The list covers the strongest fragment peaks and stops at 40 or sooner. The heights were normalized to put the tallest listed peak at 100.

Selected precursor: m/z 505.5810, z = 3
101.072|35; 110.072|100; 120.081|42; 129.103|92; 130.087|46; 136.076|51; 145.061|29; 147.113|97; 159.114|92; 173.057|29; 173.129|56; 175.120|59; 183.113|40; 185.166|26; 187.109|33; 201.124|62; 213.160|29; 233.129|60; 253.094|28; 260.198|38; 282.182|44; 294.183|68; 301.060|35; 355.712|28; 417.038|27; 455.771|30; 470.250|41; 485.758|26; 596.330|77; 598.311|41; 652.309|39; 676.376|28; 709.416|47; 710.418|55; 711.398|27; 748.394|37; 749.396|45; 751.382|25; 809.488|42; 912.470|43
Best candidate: DGSGEVGTTLQGHTR (probable)
Modified residues: none
Molecular formula: C60H99N21O25
Precursor mass error: +6.0 ppm
Matched intensity: 21%
From protein: GATOR2 complex protein WDR59 (WDR59, Q6PJI9)
Protein positions: 92-106
Neutral mass: 1513.721 Da
Residues the ladder does not order: D1-G2, S3-V6, G7-T9, G12-T14
Matched peaks: 101.07 = imm. Q, 110.07 = imm. H, 145.06 = a2+, 173.06 = b2+, 175.12 = y1+, 470.25 = y4+, 485.76 = y9++, 598.31 = y5+, 711.40 = y6+

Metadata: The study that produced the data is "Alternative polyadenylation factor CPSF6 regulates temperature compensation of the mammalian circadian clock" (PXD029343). Species of origin: Homo sapiens. The digest was prepared with trypsin. Which instrument and fragmentation? Q Exactive HF and HCD.